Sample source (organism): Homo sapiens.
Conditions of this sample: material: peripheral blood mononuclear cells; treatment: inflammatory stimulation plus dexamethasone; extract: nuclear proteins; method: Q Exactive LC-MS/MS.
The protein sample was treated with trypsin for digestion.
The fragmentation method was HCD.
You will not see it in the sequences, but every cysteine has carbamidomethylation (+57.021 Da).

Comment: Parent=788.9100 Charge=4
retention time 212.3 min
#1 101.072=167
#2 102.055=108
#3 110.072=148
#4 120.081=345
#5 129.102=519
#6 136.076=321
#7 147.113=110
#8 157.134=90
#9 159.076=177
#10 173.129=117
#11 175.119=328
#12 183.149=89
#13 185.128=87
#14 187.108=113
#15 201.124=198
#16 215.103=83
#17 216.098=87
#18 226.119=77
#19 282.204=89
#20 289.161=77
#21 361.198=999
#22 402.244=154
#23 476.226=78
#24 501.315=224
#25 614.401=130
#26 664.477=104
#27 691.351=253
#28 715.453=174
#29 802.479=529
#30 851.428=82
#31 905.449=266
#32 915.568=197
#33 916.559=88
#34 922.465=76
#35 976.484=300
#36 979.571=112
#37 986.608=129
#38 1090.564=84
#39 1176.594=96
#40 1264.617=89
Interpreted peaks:
y1	175.119
y2	361.198
y3	476.226
y5	691.351
y7	905.449
y8	976.484
y10	1176.594
b2	159.076
b8	851.428
b9	922.465
b12	1264.617
Imm-Q	101.072
Imm-H	110.072
Assignment: TGLSQLHNALNDVKDIQQSLADVSKDWR at M+1
Confidence in the match: high, 90%
PTMs: none | Elemental formula: C135H219N41O46 | Calculated monoisotopic mass: 3150.6058 Da | Bonds covered: 11 of 27 | From protein: Exocyst complex component 3 (EXOC3, O60645) | Location: 60-87